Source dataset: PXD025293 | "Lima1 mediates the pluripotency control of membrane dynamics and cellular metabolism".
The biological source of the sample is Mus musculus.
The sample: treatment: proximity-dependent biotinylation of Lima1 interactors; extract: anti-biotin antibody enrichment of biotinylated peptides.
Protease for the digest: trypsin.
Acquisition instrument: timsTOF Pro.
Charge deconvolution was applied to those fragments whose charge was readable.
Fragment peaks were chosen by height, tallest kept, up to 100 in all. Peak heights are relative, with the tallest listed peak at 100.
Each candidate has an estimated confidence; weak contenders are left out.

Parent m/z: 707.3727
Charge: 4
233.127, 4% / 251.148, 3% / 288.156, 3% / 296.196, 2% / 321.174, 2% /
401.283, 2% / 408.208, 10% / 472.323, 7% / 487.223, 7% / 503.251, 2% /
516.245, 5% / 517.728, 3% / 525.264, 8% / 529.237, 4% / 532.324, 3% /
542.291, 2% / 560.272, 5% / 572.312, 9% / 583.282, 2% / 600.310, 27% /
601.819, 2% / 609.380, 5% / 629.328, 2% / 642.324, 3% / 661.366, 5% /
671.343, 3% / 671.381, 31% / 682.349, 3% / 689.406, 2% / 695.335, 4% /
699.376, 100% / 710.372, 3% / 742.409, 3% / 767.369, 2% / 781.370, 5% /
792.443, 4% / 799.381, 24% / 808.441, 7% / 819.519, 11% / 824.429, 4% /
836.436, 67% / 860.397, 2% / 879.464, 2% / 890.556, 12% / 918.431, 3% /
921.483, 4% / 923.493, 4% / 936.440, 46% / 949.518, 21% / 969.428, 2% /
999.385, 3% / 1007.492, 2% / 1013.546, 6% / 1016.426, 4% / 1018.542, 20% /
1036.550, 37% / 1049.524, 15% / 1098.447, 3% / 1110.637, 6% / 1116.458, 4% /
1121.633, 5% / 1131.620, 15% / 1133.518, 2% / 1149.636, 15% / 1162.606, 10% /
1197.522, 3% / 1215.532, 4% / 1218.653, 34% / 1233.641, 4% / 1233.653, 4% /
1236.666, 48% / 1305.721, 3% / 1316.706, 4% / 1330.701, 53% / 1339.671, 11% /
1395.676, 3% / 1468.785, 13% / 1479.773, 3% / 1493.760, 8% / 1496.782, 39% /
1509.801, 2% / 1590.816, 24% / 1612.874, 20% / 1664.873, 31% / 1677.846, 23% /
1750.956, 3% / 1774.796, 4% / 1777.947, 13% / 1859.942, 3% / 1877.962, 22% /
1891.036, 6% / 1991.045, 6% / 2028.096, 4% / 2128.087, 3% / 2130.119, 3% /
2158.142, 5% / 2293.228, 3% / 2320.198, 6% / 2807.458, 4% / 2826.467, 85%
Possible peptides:
1. RADGSLVHISISPYPAILHEYVSSSK | 0.99
Modifications: none; Formula: C127H200N34O39; Error: -3.4 ppm; Intensity explained: 81%; Bonds covered: 18 of 25; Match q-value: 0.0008; Protein match: Intraflagellar transport protein 80 homolog (Ift80, Q8K057); Residues: 575-600; Protein's organism: Mus musculus; Neutral mass: 2825.462 Da; Residues the ladder does not order: R1-S5, E20-Y21, S24-K26
Peaks accounted for: y(3) = 321.174, y(4) = 408.208, y(7) = 799.381, y(8) = 936.440, y(9) = 1049.524, y(9)++ = 525.264, y(10) = 1162.606, y(11) = 1233.653, y(12) = 1330.701, y(13) = 1493.760, y(14) = 1590.816, y(15) = 1677.846, y(17) = 1877.962, y(18) = 1991.045, y(19) = 2128.087, b(5) = 487.223, b(6) = 600.310, b(7) = 699.376, b(8) = 836.436, b(9) = 949.518, b(10) = 1036.550, b(11) = 1149.636, b(12) = 1236.666, b(14) = 1496.782, b(16) = 1664.873, b(17) = 1777.947, b(18) = 1891.036, b(19) = 2028.096, b(21) = 2320.198, y(7)-H2O = 781.370, y(8)-H2O = 918.431, y(17)-H2O = 1859.942, b(6)-NH3 = 583.282, b(7)-NH3 = 682.349, b(10)-H2O = 1018.542, b(11)-H2O = 1131.620, b(12)-H2O = 1218.653, b(16)-NH3++ = 824.429, a(6) = 572.312, a(7) = 671.381, a(8) = 808.441, a(11) = 1121.633, a(14) = 1468.785, parent = 2826.467, internal HI = 251.148, internal SIS = 288.156, internal HEYV = 529.237, internal PAILH = 532.324, internal PAILHE = 661.366